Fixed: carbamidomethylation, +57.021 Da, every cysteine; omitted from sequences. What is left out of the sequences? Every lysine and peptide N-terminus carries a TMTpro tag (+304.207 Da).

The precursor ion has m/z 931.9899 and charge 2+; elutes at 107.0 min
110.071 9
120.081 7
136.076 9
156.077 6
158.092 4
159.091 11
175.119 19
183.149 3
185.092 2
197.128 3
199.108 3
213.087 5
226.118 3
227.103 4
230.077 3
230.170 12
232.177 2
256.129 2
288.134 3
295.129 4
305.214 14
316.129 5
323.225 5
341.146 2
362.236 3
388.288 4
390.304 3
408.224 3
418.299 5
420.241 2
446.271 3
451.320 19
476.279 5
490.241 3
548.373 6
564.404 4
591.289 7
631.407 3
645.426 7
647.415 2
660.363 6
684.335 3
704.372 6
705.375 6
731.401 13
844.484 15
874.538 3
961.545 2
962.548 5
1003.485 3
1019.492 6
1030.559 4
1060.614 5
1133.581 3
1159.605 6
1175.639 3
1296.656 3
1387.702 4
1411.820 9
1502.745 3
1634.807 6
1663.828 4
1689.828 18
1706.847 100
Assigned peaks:
- 158.092: y1-NH3
- 159.091: imm(W)
- 175.119: y1
- 256.129: internal PSA
- 305.214: cleaved tag
- 362.236: b1
- 476.279: b3
- 490.241: y3
- 591.289: y4
- 660.363: b5
- 684.335: internal PSALWE
- 704.372: y5
- 731.401: b6
- 844.484: b7
- 1019.492: y7
- 1030.559: b8
- 1159.605: b9
- 1387.702: y11
Likeliest peptide: GGGPSALWEITWER - confident, 99%
Modified residues: only the fixed ones
Monoisotopic mass: 1861.9647 Da
Explained intensity: 29%
Bond coverage: 10 of 13
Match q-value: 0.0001
Organism: Mus musculus
Order not fixed by the main ion series: P4-S5, W12-E13

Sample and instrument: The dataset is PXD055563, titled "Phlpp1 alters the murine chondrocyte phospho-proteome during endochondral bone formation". Material from Mus musculus was analysed. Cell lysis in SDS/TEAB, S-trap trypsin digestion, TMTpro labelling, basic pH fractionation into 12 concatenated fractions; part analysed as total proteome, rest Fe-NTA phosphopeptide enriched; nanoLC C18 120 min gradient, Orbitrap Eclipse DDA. Sample details: material: chondrocytes; extract: total protein (unenriched); fraction: 07. The sample was digested using trypsin.